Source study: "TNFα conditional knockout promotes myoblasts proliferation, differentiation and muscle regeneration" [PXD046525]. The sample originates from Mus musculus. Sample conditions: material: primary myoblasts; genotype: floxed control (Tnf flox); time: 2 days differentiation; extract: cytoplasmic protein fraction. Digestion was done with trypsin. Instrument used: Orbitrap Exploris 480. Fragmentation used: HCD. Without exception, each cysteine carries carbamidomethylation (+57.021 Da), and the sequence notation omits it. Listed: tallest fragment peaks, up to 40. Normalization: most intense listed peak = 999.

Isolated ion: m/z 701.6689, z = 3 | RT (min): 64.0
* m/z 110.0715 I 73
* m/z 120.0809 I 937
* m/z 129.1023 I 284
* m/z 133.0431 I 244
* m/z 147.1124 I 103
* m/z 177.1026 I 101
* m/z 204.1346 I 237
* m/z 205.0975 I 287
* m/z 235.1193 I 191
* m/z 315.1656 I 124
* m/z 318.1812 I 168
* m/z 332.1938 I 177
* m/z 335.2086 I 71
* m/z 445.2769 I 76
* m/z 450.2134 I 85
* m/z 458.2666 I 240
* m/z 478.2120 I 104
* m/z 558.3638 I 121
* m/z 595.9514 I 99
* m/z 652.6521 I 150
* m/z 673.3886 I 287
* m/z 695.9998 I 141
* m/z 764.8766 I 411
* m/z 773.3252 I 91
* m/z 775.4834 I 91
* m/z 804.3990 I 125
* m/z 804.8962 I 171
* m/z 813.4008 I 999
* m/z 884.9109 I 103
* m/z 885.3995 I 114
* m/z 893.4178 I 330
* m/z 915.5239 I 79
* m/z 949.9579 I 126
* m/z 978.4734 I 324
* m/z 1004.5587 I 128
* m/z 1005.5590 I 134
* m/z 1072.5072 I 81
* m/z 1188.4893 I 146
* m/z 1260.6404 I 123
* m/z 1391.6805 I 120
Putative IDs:
1. FGLCPHMTEDNKDLIQGK (90%)
Modified residues: only the fixed ones; Chemical formula: C90H143N25O29S2; Calculated monoisotopic mass: 2101.9925 Da; Mass error: -3.6 ppm; Explained intensity: 92%; Backbone bonds with an ion: 14 of 17; Protein match: Protein disulfide-isomerase A3 (Pdia3, P27773); Position in protein: 241-258; Protein's organism: Mus musculus; Neutral mass: 2101.985 Da; Cleavage: one end was not made by the enzyme; Stretches of unproven order: T8-D10, N11-K12
Peak labels:
mz,ion
147.1124,y1
204.1346,y2
332.1938,y3
445.2769,y4
558.3638,y5
673.3886,y6
915.5239,y8
458.2666,y8++
1260.6404,y11
1391.6805,y12
764.8766,y13++
813.4008,y14++
893.4178,y15++
595.9514,y15+++
949.9579,y16++
978.4734,y17++
652.6521,y17+++
205.0975,b2
318.1812,b3
478.2120,b4
1188.4893,b10
773.3252,b13++
129.1023,y1-H2O
315.1656,y3-NH3
804.3990,y14-H2O++
804.8962,y14-NH3++
884.9109,y15-NH3++
177.1026,a2
450.2134,a4
695.9998,p-NH3+++
235.1193,internal PH
110.0715,Imm-H
120.0809,Imm-F
133.0431,Imm-C(cam)